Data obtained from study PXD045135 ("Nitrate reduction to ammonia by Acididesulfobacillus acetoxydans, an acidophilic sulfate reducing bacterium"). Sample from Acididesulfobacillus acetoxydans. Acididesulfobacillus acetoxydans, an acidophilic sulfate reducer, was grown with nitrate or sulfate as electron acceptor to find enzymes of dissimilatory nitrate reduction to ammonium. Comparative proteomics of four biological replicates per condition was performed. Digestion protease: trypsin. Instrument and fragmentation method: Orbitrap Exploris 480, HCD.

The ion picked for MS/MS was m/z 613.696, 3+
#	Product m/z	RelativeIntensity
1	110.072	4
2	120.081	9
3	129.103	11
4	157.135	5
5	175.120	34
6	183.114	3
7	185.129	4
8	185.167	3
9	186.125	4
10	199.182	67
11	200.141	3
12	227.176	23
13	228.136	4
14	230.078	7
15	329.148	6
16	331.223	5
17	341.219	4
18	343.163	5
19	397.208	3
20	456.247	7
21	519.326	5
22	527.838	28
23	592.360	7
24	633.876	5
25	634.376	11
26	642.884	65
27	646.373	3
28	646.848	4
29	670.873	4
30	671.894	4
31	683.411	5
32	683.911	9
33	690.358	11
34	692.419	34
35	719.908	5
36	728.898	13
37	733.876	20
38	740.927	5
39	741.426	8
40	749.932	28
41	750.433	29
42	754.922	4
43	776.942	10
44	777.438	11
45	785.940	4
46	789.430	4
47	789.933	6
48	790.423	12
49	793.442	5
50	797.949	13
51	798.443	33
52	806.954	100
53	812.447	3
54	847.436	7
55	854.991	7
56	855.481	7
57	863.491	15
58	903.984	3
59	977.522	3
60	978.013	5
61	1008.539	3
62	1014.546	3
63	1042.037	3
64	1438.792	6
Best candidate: LLNDVTEPLLRPFRR, 99%
Mods: none
Elemental formula: C83H139N25O22
Calculated monoisotopic mass: 1838.0527 Da
Backbone bonds with an ion: 9 of 14
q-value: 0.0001
From protein: YGGT family (DEACI_0172, A0A8S0X111)
Protein's organism: Acididesulfobacillus acetoxydans
Neutral mass: 1838.066 Da
Residues the ladder does not order: P8-F13
Annotation:
120.081 → Imm-F
175.120 → y1
199.182 → a2
200.141 → int. LN-CO
227.176 → b2
228.136 → int. LN
230.078 → int. ND
329.148 → int. NDV
331.223 → y2
341.219 → b3
343.163 → int. LND
456.247 → b4
519.326 → y8-NH3(2+)
527.838 → y8(2+)
592.360 → y9(2+)
633.876 → y10-H2O(2+)
634.376 → y10-NH3(2+)
642.884 → y10(2+)
683.411 → y11-H2O(2+)
683.911 → y11-NH3(2+)
692.419 → y11(2+)
740.927 → y12-H2O(2+)
741.426 → y12-NH3(2+)
749.932 → y12(2+)
750.433 → y12(2+) iso1
797.949 → y13-H2O(2+)
798.443 → y13-NH3(2+)
806.954 → y13(2+)
854.991 → y14-NH3(2+)
863.491 → y14(2+)